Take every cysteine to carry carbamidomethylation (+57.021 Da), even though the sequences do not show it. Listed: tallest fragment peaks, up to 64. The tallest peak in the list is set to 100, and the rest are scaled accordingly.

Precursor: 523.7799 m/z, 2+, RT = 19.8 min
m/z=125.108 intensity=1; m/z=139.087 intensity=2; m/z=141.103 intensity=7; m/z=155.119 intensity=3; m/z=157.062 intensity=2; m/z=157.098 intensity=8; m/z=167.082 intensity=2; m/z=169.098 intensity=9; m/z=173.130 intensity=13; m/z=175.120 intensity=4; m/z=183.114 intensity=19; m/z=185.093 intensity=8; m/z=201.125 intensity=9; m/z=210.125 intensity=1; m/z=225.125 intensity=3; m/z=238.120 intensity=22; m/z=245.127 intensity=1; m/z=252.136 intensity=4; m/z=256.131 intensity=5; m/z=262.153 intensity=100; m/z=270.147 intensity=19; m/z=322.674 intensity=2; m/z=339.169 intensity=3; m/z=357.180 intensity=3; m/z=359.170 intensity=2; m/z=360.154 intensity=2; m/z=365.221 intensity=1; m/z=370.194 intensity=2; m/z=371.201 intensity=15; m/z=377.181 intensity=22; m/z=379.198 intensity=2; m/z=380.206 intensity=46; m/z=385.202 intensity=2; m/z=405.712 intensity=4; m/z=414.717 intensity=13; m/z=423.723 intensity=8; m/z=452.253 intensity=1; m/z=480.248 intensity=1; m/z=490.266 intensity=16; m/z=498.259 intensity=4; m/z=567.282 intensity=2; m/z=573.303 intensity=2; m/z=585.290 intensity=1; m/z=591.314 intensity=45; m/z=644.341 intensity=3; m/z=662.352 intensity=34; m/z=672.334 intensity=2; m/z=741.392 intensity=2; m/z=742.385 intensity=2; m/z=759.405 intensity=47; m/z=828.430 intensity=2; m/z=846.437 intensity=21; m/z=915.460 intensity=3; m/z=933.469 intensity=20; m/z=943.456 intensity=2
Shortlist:
#1 VEGGLTDISR | 45%
#2 VEGGLTIDSR | 20%
The peaks leave doubt about the order of one residue pair.
Neutral mass: 1045.545 Da
Assignments (first sequence):
m/z=125.108 intensity=1 label=none; m/z=139.087 intensity=2 label=none; m/z=141.103 intensity=7 label=none; m/z=155.119 intensity=3 label=none; m/z=157.062 intensity=2 label=none; m/z=157.098 intensity=8 label=none; m/z=167.082 intensity=2 label=none; m/z=169.098 intensity=9 label=none; m/z=173.130 intensity=13 label=none; m/z=175.120 intensity=4 label=y_1; m/z=183.114 intensity=19 label=none; m/z=185.093 intensity=8 label=none; m/z=201.125 intensity=9 label=a_2; m/z=210.125 intensity=1 label=none; m/z=225.125 intensity=3 label=none; m/z=238.120 intensity=22 label=none; m/z=245.127 intensity=1 label=y_2-NH3; m/z=252.136 intensity=4 label=none; m/z=256.131 intensity=5 label=none; m/z=262.153 intensity=100 label=y_2; m/z=270.147 intensity=19 label=none; m/z=322.674 intensity=2 label=none; m/z=339.169 intensity=3 label=none; m/z=357.180 intensity=3 label=internal EGGL; m/z=359.170 intensity=2 label=none; m/z=360.154 intensity=2 label=none; m/z=365.221 intensity=1 label=none; m/z=370.194 intensity=2 label=none; m/z=371.201 intensity=15 label=none; m/z=377.181 intensity=22 label=none; m/z=379.198 intensity=2 label=none; m/z=380.206 intensity=46 label=none; m/z=385.202 intensity=2 label=none; m/z=405.712 intensity=4 label=none; m/z=414.717 intensity=13 label=none; m/z=423.723 intensity=8 label=none; m/z=452.253 intensity=1 label=none; m/z=480.248 intensity=1 label=none; m/z=490.266 intensity=16 label=y_4; m/z=498.259 intensity=4 label=none; m/z=567.282 intensity=2 label=none; m/z=573.303 intensity=2 label=y_5-H2O; m/z=585.290 intensity=1 label=none; m/z=591.314 intensity=45 label=y_5; m/z=644.341 intensity=3 label=none; m/z=662.352 intensity=34 label=none; m/z=672.334 intensity=2 label=none; m/z=741.392 intensity=2 label=none; m/z=742.385 intensity=2 label=none; m/z=759.405 intensity=47 label=none; m/z=828.430 intensity=2 label=none; m/z=846.437 intensity=21 label=none; m/z=915.460 intensity=3 label=none; m/z=933.469 intensity=20 label=none; m/z=943.456 intensity=2 label=none

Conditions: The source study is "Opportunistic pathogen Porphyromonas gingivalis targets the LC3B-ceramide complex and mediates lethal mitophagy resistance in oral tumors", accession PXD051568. Organisms in this study: Porphyromonas gingivalis and Homo sapiens. Protease for the digest: trypsin. Fragmentation was carried out by HCD, with Orbitrap Fusion Lumos as the instrument.